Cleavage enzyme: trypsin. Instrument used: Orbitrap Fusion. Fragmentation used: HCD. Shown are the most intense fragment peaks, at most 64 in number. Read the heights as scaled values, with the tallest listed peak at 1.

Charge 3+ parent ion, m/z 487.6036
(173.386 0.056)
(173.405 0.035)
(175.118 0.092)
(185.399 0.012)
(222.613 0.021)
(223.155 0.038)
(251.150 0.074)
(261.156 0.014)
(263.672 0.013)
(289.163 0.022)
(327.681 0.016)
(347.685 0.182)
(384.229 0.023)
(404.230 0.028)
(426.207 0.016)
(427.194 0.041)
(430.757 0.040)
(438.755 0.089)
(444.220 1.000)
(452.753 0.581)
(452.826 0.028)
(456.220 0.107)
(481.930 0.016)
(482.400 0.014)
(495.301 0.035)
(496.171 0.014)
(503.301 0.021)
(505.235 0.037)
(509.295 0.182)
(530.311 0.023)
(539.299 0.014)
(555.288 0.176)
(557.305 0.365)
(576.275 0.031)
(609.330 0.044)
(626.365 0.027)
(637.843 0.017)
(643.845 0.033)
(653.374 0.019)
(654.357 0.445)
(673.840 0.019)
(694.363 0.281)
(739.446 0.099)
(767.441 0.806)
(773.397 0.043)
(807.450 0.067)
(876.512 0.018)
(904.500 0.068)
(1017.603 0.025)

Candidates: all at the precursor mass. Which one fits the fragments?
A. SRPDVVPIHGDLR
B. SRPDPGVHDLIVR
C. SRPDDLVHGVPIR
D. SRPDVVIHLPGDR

Answer D: SRPDVVIHLPGDR.

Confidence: confident
Ions assigned: 175.12 [y1]; 444.22 [y4]; 222.61 [y4^2]; 557.31 [y5]; 694.36 [y6]; 347.69 [y6^2]; 807.45 [y7]; 404.23 [y7^2]; 503.30 [y9^2]; 609.33 [y11^2]; 456.22 [b4]; 555.29 [b5]; 654.36 [b6]; 327.68 [b6^2]; 767.44 [b7]; 904.50 [b8]; 452.75 [b8^2]; 509.30 [b9^2]; 643.85 [b12^2]; 426.21 [y4-H2O]; 427.19 [y4-NH3]; 626.37 [a6]; 739.45 [a7]; 481.93 [p-NH3^3]; 223.16 [internal IH-CO]; 251.15 [internal IH]